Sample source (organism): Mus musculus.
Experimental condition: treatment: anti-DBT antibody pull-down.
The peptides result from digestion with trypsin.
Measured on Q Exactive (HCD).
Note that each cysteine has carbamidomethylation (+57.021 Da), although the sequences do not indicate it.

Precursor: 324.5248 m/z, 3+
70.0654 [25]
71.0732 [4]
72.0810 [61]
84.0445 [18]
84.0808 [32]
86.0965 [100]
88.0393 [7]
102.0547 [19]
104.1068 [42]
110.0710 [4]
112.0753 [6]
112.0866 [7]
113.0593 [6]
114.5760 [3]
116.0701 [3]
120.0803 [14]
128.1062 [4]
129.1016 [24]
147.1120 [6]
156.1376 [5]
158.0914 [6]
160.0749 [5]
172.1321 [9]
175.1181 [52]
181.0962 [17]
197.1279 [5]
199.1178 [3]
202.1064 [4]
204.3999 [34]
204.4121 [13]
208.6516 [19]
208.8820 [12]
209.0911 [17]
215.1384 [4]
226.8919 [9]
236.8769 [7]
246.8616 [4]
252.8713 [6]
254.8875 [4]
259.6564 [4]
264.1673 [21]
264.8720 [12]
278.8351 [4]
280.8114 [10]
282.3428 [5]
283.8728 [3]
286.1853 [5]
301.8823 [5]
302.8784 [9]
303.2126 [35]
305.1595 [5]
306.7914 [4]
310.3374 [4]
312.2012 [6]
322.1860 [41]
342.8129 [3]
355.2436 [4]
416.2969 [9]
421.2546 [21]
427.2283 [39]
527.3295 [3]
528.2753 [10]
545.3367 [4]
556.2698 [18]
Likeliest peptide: [+42.0106]-RLDELKR - 0.85
Chemical formula: C41H74N14O13
Precursor mass error: -3.5 ppm
Cleavages seen: 6 of 6
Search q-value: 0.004
Neutral mass: 970.553 Da
Residues whose order the peaks leave open: none
Assigned peaks: imm. E-H2O = 84.0445 | imm. K-NH3 = 84.0808 | imm. L/I = 86.0965 | imm. D = 88.0393 | imm. E = 102.0547 | imm. R-NH3 = 112.0866 | y1-NH3 = 158.0914 | y1 = 175.1181 | b1 = 199.1178 | y3^2 = 208.6516 | y4-H2O^2 = 264.1673 | y2-NH3 = 286.1853 | y2 = 303.2126 | b2 = 312.2012 | y3 = 416.2969 | b3 = 427.2283 | y4-H2O = 527.3295 | a4 = 528.2753 | y4 = 545.3367 | b4 = 556.2698